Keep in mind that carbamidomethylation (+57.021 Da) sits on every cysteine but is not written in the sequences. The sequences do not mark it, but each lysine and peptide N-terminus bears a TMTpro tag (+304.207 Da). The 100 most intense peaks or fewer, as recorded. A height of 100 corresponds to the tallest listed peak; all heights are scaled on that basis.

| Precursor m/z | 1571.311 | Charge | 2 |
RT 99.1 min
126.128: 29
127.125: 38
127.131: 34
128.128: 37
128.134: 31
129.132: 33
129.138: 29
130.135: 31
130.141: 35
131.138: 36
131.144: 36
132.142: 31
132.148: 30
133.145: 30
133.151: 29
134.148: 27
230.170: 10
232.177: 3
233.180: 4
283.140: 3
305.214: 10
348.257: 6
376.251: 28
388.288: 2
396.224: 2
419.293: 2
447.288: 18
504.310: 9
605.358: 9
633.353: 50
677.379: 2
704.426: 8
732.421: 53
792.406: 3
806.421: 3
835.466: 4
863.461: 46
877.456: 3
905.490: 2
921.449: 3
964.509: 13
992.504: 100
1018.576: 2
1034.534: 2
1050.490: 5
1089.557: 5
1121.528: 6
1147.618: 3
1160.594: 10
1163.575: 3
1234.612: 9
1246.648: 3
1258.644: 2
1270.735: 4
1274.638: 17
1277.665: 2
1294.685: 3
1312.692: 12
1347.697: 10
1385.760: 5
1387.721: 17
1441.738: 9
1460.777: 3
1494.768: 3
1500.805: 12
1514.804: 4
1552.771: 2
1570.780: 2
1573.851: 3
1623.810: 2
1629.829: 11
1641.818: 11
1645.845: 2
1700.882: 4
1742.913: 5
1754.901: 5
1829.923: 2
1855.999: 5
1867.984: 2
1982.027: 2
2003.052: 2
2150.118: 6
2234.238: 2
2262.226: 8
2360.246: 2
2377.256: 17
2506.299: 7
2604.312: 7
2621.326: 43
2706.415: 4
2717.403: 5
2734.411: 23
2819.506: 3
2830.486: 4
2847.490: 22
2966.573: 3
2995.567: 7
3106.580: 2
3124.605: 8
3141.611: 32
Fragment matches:
m/z 992.504: b7
m/z 732.421: b5
m/z 633.353: b4
m/z 863.461: b6
m/z 2621.326: b19
m/z 127.125: reporter ion
m/z 128.128: reporter ion
m/z 131.138: reporter ion
m/z 131.144: reporter ion
m/z 130.141: reporter ion
m/z 127.131: reporter ion
m/z 129.132: reporter ion
m/z 3141.611: precursor
m/z 128.134: reporter ion
m/z 130.135: reporter ion
m/z 132.142: reporter ion
m/z 133.145: reporter ion
m/z 132.148: reporter ion
m/z 126.128: reporter ion
m/z 129.138: reporter ion
m/z 133.151: reporter ion
m/z 376.251: b1
m/z 134.148: reporter ion
m/z 2734.411: b20
m/z 2847.490: b21
m/z 447.288: b2
m/z 2377.256: b17
m/z 1274.638: b10
m/z 1387.721: b11
m/z 964.509: a7
m/z 1500.805: b12
m/z 1312.692: y8
m/z 1641.818: y11
m/z 1160.594: b9
m/z 305.214: cleaved tag
m/z 1441.738: y9
m/z 504.310: b3
m/z 605.358: a4
m/z 704.426: a5
m/z 2262.226: b16
m/z 2604.312: b19-17
m/z 2506.299: b18
m/z 348.257: a1
m/z 2150.118: y16
m/z 1754.901: y12
m/z 2717.403: b20-17
m/z 1089.557: b8
m/z 2706.415: a20
m/z 835.466: a6
m/z 1700.882: b14
m/z 2830.486: b21-17
m/z 792.406: KDED internal
m/z 2819.506: a21
m/z 1246.648: a10
m/z 283.140: PAN internal
m/z 1294.685: y8-18
m/z 806.421: EEKD internal
m/z 396.224: PANL internal
m/z 1829.923: b15
m/z 2360.246: b17-17
m/z 1867.984: y13
m/z 419.293: a2
m/z 1552.771: y10-18
m/z 1982.027: y14
m/z 2234.238: a16
m/z 677.379: EKD internal
m/z 1623.810: y11-18
First choice: AAGEVMEPANLLAEEKDEDLLFE
Confidence in the match: 0.99
Other candidates: none
Source protein: V-type proton ATPase subunit D (Atp6v1d, A0A8I6A161)
Residues: 225-247
Stretches of unproven order: A13-E14, F22-E23

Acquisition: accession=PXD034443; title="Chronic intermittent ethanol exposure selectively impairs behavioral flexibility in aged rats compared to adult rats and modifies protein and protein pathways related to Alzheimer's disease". The material is from Rattus norvegicus. Conditions of this sample: material: hippocampus; time: young adult (8 weeks old at start); tmt mix: ethanol gavage and water gavage rats; fraction: 12. The protease here was trypsin. Note that the instrument was Q Exactive HF.